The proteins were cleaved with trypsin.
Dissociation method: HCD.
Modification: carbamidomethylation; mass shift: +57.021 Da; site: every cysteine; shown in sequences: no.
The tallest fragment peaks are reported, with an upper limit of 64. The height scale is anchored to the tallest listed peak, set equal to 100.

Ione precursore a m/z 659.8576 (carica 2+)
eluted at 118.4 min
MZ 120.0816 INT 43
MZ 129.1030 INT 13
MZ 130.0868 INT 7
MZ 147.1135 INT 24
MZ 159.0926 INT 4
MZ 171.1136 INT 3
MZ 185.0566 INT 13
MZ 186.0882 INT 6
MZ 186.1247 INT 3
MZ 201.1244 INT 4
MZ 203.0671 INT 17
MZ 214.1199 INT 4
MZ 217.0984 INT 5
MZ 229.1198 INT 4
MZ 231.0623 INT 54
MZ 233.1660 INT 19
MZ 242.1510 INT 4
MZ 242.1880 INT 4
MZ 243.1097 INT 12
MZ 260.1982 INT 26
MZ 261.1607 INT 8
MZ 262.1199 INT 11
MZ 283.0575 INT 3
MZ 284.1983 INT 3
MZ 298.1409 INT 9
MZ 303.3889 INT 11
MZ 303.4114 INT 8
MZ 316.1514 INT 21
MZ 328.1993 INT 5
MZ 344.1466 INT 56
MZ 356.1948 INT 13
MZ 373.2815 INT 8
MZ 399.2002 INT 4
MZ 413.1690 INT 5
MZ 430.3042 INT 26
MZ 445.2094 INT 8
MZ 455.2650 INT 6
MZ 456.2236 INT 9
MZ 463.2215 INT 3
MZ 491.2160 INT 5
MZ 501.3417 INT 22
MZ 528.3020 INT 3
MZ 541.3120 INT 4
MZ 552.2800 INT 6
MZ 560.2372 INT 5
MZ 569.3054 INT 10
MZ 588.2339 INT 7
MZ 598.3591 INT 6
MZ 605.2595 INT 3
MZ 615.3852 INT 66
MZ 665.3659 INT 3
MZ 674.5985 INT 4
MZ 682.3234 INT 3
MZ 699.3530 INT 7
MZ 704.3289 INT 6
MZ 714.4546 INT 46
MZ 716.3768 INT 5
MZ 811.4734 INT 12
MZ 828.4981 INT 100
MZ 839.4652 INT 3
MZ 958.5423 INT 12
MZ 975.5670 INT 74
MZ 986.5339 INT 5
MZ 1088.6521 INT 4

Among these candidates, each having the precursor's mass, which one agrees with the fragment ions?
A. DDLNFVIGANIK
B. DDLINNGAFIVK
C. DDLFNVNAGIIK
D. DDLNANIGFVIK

Option C. Number of matched b and y ions: 10 for A, 5 for B, 15 for C and 6 for D.

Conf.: almost certain, 99%
Matched peaks:
147.1135 y1
260.1982 y2
373.2815 y3
430.3042 y4
501.3417 y5
615.3852 y6
714.4546 y7
828.4981 y8
975.5670 y9
1088.6521 y10
231.0623 b2
344.1466 b3
491.2160 b4
605.2595 b5
704.3289 b6
129.1030 y1-H2O
130.0868 y1-NH3
242.1880 y2-H2O
598.3591 y6-NH3
811.4734 y8-NH3
958.5423 y9-NH3
588.2339 b5-NH3
203.0671 a2
316.1514 a3
463.2215 a4
171.1136 internal-GI
186.0882 internal-NA
186.1247 internal-NV-CO
201.1244 internal-DL-CO
214.1199 internal-NV
229.1198 internal-DL
233.1660 internal-LF-CO
242.1510 internal-AGI
243.1097 internal-NAG
261.1607 internal-LF
262.1199 internal-FN
284.1983 internal-GII
356.1948 internal-NAGI
399.2002 internal-NVNA
120.0816 F immonium